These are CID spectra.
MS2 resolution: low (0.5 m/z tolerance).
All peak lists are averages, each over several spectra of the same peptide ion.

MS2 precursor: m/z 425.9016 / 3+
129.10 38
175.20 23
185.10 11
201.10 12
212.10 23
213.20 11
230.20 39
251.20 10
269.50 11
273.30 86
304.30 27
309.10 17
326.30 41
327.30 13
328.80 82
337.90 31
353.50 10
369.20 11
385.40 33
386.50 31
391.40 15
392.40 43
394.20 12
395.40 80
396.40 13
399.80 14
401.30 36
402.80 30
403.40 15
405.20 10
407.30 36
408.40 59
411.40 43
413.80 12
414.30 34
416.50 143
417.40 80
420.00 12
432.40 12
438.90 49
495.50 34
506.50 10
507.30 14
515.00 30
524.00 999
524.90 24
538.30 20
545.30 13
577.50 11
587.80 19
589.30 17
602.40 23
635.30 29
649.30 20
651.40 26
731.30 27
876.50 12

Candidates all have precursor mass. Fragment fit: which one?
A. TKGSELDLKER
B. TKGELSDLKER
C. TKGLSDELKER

Answer: C, TKGLSDELKER. Count the b and y ions that match: 11 for A, 12 for B and 17 for C.

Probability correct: 0.99
Explained peaks: 524.00 y9++; 273.30 y4++; 328.80 y5-H2O++; 395.40 y6++; 438.90 y7++; 230.20 b2; 495.50 y8++; 337.90 y5++; 304.30 y2; 731.30 b7; 602.40 b6; 212.10 b2-H2O; 175.20 y1